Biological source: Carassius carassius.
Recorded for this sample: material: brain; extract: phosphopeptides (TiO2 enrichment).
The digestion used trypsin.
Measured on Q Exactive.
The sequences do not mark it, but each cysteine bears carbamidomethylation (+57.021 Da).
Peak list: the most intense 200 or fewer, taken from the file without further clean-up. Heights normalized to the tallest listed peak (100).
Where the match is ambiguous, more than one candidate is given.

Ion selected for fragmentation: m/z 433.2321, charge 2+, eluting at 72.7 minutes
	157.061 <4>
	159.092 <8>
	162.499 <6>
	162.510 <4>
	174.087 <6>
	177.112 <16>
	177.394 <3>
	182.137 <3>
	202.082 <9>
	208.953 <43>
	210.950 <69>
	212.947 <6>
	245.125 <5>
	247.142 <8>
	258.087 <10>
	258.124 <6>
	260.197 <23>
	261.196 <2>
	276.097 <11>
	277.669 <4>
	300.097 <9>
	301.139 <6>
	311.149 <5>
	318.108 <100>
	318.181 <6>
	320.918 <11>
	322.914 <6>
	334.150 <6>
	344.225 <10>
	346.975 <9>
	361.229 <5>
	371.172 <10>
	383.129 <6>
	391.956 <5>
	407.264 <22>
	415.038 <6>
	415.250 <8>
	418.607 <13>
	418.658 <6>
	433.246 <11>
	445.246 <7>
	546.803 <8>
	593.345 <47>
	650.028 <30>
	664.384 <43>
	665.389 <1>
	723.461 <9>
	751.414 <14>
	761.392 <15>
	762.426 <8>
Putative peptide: NSAWFLK
Confidence in the match: 98%
PTMs: none | Chemical formula: C42H60N10O10 | Precursor mass error: +0.3 ppm | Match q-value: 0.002 | Measured neutral mass: 864.450 Da | Stretches of unproven order: L6-K7
Ion assignments:
y2: 260.20
y3: 407.26
y4: 593.35
y5: 664.38
y6: 751.41
b2: 202.08
a2: 174.09
a3: 245.13
immonium W: 159.09
y5 isotope: 665.39